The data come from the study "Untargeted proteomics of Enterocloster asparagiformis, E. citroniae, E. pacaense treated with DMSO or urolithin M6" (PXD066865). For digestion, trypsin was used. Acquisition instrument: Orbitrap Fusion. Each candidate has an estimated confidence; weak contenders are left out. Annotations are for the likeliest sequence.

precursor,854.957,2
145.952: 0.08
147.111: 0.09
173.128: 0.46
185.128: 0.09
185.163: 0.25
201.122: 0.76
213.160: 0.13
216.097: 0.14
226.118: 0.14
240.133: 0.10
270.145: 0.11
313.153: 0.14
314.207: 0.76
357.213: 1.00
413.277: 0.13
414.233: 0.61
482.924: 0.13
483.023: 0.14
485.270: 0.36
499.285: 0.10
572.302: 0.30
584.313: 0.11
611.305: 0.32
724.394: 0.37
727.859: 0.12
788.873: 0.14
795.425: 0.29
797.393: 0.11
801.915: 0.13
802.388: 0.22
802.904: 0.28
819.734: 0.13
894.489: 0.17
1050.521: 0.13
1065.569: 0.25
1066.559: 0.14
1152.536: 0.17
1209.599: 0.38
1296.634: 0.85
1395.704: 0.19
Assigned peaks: [(147.111, "y1"), (173.128, "a2"), (185.128, "int AI"), (185.163, "int VL-CO"), (201.122, "b2"), (213.160, "int VL"), (314.207, "b3"), (357.213, "int LVSG"), (413.277, "b4"), (611.305, "y5"), (724.394, "y6"), (795.425, "y7"), (894.489, "y8"), (1065.569, "y10"), (1209.599, "y12"), (1296.634, "y13"), (1395.704, "y14")]
Sequence: TVLVSGSGNVAIYATEK
Confidence: very strong
Elemental formula: C75H125N19O26; Calculated mass: 1707.9043 Da; Share of listed intensity explained: 62%; Bond coverage: 10 of 16; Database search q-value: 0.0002; Precursor neutral mass: 1707.899 Da